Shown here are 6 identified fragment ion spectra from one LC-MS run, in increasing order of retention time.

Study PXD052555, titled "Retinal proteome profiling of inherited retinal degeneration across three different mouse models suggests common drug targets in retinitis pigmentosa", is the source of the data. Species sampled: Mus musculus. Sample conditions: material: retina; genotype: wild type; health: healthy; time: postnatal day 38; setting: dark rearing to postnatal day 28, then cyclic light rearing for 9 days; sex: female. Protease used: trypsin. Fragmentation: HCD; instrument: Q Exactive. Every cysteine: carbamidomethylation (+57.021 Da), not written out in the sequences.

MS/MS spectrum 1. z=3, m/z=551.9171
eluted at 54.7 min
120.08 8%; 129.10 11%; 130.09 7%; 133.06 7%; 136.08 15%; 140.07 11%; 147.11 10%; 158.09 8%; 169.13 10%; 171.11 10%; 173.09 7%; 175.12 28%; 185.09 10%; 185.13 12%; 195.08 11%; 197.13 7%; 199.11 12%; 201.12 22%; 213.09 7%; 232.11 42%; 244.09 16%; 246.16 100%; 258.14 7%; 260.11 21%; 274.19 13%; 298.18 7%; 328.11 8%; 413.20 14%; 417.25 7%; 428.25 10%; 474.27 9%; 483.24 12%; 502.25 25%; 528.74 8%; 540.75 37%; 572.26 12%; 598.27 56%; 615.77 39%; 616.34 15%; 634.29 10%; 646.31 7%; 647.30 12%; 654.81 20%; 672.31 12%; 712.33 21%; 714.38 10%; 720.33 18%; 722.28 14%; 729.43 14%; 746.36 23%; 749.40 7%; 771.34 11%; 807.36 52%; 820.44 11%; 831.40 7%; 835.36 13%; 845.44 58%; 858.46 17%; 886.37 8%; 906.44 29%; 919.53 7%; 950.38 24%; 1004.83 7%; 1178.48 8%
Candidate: ETDIDDRYGDLDAR, confident, 99%
Modified residues: none; Formula: C67H104N20O29; Cleavages seen: 9 of 13; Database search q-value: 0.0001; Precursor neutral mass: 1652.729 Da
Marked peaks:
m/z 136.08: immonium Y
m/z 158.09: y1-NH3
m/z 175.12: y1
m/z 213.09: b2-H2O
m/z 246.16: y2
m/z 328.11: b3-H2O
m/z 474.27: y4
m/z 483.24: y8++
m/z 540.75: y9++
m/z 598.27: y10++
m/z 646.31: y6
m/z 654.81: y11++
m/z 712.33: y12++
Probably co-isolated: TPVSEDMLGR, 2+, precursor 552.77. Ions: b2 199.11, b3 298.18, y6 720.33, y7 807.36, y8 906.44

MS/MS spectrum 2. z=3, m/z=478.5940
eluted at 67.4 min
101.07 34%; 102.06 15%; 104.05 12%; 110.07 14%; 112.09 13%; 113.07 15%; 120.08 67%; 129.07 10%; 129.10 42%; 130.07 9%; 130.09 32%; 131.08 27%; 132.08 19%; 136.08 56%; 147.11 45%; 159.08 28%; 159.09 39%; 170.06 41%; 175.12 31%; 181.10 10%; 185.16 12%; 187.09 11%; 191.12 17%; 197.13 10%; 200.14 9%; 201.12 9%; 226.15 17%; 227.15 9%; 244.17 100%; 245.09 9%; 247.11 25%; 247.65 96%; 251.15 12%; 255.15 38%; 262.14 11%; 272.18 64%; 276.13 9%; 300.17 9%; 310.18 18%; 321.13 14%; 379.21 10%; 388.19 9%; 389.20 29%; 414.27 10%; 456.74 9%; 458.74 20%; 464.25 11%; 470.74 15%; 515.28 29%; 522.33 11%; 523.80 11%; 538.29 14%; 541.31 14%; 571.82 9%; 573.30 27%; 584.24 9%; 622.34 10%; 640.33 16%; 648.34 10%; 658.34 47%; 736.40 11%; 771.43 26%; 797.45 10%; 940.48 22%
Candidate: [-17.0265]-QYLLRPGEYRR, probable, 85%
Modified residues: cyclisation to pyroglutamate on the N-terminus; Formula: C65H100N20O17; Cleavages seen: 4 of 10; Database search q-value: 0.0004; Precursor neutral mass: 1432.760 Da
Marked peaks:
m/z 101.07: immonium Q
m/z 102.06: immonium E
m/z 112.09: immonium R-NH3
m/z 136.08: immonium Y
m/z 175.12: y1
m/z 247.11: a2
m/z 247.65: y3++
m/z 388.19: b3
m/z 389.20: y6++
m/z 458.74: y7-NH3++
m/z 470.74: b8++
m/z 515.28: y8-NH3++
m/z 523.80: y8++
m/z 571.82: y9-NH3++
m/z 736.40: b6-H2O
m/z 940.48: b8

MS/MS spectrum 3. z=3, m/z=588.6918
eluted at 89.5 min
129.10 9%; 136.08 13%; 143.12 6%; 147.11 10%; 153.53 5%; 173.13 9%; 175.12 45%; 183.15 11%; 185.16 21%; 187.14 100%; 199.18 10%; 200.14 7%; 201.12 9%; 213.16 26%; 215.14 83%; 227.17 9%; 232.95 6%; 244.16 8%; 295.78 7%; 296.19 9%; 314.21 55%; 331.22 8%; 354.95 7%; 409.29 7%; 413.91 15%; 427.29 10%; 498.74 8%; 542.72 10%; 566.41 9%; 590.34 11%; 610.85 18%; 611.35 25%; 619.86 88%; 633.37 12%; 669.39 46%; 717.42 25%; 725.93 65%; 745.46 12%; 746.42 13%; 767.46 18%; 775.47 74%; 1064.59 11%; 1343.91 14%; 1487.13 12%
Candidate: TLVLVPLLANNRERR, probable, 90%
Modified residues: none; Formula: C77H138N26O21; Cleavages seen: 6 of 14; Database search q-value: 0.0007; Precursor neutral mass: 1763.054 Da
Marked peaks:
m/z 175.12: y1
m/z 185.16: int. LV-CO
m/z 187.14: a2
m/z 199.18: int. LL-CO
m/z 213.16: int. LV
m/z 215.14: b2
m/z 227.17: int. LL
m/z 296.19: b3-H2O
m/z 314.21: b3
m/z 331.22: y2
m/z 409.29: b4-H2O
m/z 427.29: b4
m/z 610.85: y10-H2O++
m/z 611.35: y10-NH3++
m/z 619.86: y10++
m/z 669.39: y11++
m/z 717.42: b13++
m/z 725.93: y12++
m/z 775.47: y13++

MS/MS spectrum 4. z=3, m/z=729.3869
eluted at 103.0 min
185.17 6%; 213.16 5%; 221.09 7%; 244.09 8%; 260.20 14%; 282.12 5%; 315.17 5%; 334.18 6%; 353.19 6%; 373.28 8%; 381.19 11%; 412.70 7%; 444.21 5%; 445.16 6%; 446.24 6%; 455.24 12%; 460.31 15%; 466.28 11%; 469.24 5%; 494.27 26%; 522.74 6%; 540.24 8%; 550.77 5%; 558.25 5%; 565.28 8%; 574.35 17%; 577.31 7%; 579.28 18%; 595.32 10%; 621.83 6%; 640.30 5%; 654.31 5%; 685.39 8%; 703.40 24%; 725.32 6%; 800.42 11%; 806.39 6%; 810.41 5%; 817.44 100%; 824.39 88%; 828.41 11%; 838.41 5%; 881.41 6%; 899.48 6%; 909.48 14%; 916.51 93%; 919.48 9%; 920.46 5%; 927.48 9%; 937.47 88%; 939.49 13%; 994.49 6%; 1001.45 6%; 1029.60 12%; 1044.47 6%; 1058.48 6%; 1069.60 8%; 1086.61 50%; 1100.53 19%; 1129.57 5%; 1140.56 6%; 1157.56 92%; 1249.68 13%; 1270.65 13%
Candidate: VGSHITGGDIYGIVNENSLIK, confident, 99%
Modified residues: none; Formula: C96H156N26O32; Cleavages seen: 14 of 20; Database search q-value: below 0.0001; Precursor neutral mass: 2185.139 Da
Marked peaks:
m/z 185.17: int. IV-CO
m/z 213.16: int. IV
m/z 221.09: int. YG
m/z 244.09: int. NE
m/z 260.20: y2
m/z 282.12: int. GSH
m/z 315.17: int. NSL
m/z 334.18: int. IYG
m/z 353.19: a4
m/z 373.28: y3
m/z 381.19: b4
m/z 412.70: b9++
m/z 444.21: int. ENSL
m/z 445.16: int. NENS
m/z 460.31: y4
m/z 466.28: a5
m/z 469.24: b10++
m/z 494.27: b5
m/z 550.77: b11++
m/z 574.35: y5
m/z 577.31: b6-H2O
m/z 579.28: b12++
m/z 595.32: b6
m/z 685.39: y6-H2O
m/z 703.40: y6
m/z 800.42: y7-NH3
m/z 817.44: y7
m/z 824.39: b9
m/z 899.48: y8-NH3
m/z 909.48: a10
m/z 916.51: y8
m/z 937.47: b10
m/z 1029.60: y9
m/z 1086.61: y10
m/z 1100.53: b11
m/z 1129.57: a12
m/z 1157.56: b12
m/z 1249.68: y11

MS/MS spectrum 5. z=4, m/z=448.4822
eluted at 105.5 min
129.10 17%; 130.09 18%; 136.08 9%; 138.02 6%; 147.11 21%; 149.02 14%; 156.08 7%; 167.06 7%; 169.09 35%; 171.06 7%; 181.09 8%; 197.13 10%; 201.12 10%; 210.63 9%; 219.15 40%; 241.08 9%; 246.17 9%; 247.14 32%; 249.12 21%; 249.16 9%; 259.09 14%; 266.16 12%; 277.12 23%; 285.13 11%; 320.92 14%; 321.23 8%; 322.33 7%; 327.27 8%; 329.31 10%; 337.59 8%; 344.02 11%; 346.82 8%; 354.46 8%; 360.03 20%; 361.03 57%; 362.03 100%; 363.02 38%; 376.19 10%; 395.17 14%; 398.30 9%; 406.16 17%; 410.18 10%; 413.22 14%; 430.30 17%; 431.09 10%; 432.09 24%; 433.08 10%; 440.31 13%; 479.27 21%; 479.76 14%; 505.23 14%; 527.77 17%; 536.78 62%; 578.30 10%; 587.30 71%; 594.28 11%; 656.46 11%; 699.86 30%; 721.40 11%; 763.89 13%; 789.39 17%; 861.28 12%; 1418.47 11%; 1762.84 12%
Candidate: VFEELTDIERQFHK, confident, 99%
Modified residues: none; Formula: C81H123N21O25; Cleavages seen: 7 of 13; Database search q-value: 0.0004; Precursor neutral mass: 1789.900 Da
Marked peaks:
m/z 129.10: y1-H2O
m/z 130.09: y1-NH3
m/z 147.11: y1
m/z 219.15: a2
m/z 247.14: b2
m/z 266.16: y2-H2O
m/z 376.19: b3
m/z 406.16: int. FEE
m/z 479.27: y7++
m/z 505.23: b4
m/z 527.77: y8-H2O++
m/z 536.78: y8++
m/z 578.30: y9-H2O++
m/z 587.30: y9++
m/z 699.86: y11-NH3++
m/z 763.89: y12-H2O++

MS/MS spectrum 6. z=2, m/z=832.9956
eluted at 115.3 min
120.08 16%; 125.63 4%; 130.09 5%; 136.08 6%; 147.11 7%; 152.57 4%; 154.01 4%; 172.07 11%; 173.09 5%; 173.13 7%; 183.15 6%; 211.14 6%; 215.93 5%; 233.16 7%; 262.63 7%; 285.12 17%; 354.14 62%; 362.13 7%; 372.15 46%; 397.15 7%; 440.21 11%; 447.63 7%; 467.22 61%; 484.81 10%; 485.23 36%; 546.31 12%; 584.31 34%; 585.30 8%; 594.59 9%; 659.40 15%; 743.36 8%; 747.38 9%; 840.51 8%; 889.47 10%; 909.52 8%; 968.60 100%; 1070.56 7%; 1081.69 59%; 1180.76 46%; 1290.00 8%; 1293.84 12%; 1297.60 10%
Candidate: [+42.0106]-AGNSLVLPIVLWGRK, confident, 99%
Modified residues: acetylation on the N-terminus; Formula: C78H129N21O19; Cleavages seen: 8 of 14; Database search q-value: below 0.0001; Precursor neutral mass: 1663.977 Da
Marked peaks:
m/z 130.09: y1-NH3
m/z 147.11: y1
m/z 172.07: int. GN
m/z 183.15: int. LP-CO
m/z 211.14: int. LP
m/z 285.12: b3
m/z 354.14: b4-H2O
m/z 372.15: b4
m/z 467.22: b5-H2O
m/z 484.81: y8++
m/z 485.23: b5
m/z 546.31: y4
m/z 584.31: b6
m/z 659.40: y5
m/z 968.60: y8
m/z 1081.69: y9
m/z 1180.76: y10
m/z 1293.84: y11